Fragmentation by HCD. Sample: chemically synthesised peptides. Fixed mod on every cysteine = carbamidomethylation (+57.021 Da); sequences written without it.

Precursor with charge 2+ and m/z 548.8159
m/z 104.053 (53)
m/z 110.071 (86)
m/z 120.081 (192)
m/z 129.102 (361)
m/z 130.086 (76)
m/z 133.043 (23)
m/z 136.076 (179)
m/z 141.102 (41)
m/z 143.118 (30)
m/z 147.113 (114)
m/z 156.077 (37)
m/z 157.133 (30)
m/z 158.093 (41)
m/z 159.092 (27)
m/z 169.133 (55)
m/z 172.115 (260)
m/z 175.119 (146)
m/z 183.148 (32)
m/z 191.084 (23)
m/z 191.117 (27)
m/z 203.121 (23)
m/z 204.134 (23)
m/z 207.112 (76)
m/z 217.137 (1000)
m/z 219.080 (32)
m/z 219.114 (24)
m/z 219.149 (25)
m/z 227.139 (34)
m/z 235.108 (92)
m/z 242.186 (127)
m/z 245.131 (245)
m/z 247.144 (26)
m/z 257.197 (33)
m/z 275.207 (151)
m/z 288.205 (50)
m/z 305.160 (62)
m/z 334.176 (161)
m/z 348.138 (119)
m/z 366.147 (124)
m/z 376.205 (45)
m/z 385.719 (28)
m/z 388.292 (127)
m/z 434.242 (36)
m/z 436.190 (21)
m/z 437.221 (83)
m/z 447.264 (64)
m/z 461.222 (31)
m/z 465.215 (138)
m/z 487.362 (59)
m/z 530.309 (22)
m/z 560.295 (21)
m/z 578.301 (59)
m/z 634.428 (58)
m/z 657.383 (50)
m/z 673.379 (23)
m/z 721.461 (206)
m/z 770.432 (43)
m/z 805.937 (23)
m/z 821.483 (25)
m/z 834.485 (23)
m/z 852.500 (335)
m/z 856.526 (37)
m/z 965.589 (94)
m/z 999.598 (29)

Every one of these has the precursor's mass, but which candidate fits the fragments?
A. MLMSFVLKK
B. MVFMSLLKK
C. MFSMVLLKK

Option: A; peptide: MLMSFVLKK. b and y ions matched: 9 for A, 4 for B and 5 for C.

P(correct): 99%
Peak labels:
mz,ion
104.053,M immonium
120.081,F immonium
129.102,y1-18
130.086,y1-17
147.113,y1
191.084,int(MS-28)
207.112,int(SF-28)
217.137,a2
219.080,int(MS)
219.149,int(FV-28)
235.108,int(SF)
242.186,int(LK)
245.131,b2
247.144,int(FV)
257.197,y2-18
275.207,y2
334.176,int(SFV)
348.138,int(MSF-18)
366.147,int(MSF)
388.292,y3
465.215,int(MSFV)
487.362,y4
634.428,y5
721.461,y6
834.485,y7-18
852.500,y7
965.589,y8